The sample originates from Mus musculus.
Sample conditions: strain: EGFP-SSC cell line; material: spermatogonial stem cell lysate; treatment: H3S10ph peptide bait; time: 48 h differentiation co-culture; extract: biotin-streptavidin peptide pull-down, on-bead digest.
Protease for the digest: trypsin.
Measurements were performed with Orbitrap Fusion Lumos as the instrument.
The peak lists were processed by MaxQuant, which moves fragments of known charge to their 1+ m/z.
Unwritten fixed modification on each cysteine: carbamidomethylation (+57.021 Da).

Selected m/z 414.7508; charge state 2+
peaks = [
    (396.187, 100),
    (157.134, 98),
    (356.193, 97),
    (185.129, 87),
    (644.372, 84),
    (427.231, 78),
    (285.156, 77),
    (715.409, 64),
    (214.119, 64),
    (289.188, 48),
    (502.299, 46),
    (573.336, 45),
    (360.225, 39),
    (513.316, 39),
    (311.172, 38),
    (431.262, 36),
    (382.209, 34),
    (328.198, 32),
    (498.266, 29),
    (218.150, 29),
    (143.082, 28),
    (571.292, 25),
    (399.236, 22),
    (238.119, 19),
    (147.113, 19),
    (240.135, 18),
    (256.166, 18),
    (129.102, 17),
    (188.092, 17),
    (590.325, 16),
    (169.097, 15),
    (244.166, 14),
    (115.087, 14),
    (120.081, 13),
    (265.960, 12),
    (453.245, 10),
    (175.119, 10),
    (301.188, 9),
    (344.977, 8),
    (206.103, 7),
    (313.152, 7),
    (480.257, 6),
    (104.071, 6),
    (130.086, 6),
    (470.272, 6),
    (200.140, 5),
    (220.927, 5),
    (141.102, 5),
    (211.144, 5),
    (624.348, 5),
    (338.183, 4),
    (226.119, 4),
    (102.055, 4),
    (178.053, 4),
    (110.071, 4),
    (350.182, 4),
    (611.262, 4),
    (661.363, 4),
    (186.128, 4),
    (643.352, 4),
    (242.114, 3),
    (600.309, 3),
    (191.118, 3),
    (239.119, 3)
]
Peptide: IAAAAAAAAK, 99%
PTMs: none
Calculated mass: 827.4865 Da
Precursor error: +0.7 ppm
Matched intensity: 49%
Taxon: Mus musculus
Observed mass: 827.487 Da
Cleavage: one end was not made by the enzyme
Stretches of unproven order: none
Identified fragments: 147.113 -> y1, 218.150 -> y2, 289.188 -> y3, 360.225 -> y4, 431.262 -> y5, 502.299 -> y6, 573.336 -> y7, 644.372 -> y8, 715.409 -> y9, 185.129 -> b2, 256.166 -> b3, 129.102 -> y1-H2O, 130.086 -> y1-NH3, 200.140 -> y2-H2O, 157.134 -> a2, 214.119 -> internal AAA, 285.156 -> internal AAAA